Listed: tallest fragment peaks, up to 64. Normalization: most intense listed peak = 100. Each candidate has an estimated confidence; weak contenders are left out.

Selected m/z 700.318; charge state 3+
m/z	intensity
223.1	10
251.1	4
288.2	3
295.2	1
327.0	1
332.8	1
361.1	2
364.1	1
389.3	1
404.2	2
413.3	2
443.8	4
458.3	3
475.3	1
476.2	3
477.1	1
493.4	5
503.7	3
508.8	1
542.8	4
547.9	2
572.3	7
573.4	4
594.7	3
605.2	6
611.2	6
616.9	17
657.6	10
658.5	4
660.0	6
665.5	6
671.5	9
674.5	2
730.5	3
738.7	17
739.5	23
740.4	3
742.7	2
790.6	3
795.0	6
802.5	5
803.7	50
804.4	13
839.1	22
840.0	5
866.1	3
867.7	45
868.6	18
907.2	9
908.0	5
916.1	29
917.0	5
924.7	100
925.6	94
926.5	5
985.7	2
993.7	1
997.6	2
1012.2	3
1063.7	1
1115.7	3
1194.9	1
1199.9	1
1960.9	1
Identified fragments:
ion	m/z
y2 +WR	361.1
y3 +N	475.3
y4 +P	572.3
y7²⁺ +GKE	443.8
y8²⁺ +V	493.4
y9²⁺ +V	542.8
y11²⁺ +ND	657.6
y12²⁺ +Y	738.7
y13²⁺ +E	803.7
y14²⁺ +A	839.1
y15²⁺ +G	867.7
y16²⁺ +N(deam)	924.7
y16³⁺	616.9
y17³⁺ +Y	671.5
b2 +SY	251.1
y3-NH3	458.3
y16-H2O²⁺	916.1
y17-H2O²⁺	997.6
b5-H2O	476.2
b6-H2O	605.2
a2	223.1
b5-H2O 13C	477.1
ID: SYN(deam)GAEYNDVVGKEPNWR
Confidence: fairly confident, 90%
Alternative assignments: SYNGAEYN(deam)DVVGKEPNWR [doubtful, 5%]
The doubt is over which residue is modified.
Molecular formula: C92H131N25O32; Explained intensity: 57%; Bonds covered: 13 of 17; Order not fixed by the main ion series: N8-D9, G12-E14, W17-R18

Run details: Sample species: Arabidopsis thaliana. Digested with trypsin. These spectra were measured on LTQ Orbitrap Velos. Fragments were measured at unit resolution, so match them within 0.5 m/z.